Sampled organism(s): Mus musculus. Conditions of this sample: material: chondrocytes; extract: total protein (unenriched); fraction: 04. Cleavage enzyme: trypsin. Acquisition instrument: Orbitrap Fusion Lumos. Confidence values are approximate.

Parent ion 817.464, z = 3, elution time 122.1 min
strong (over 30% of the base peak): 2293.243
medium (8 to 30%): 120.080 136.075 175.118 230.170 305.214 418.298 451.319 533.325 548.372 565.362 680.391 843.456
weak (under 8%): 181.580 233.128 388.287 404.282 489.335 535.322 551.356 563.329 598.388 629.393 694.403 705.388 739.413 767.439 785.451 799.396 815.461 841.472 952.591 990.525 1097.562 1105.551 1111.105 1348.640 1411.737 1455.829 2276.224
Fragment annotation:
* 175.12 = y1
* 952.59 = y9
* 1455.83 = y14
* 418.30 = b1
* 489.34 = b2
* 305.21 = tag ion
What it could be:
1) (tmtpro)-LALQQDLTSMAPGLVIQAVR + a sodium ion in place of a proton (+21.982 Da) (site open) - 0.40
Observed mass: 2449.370 Da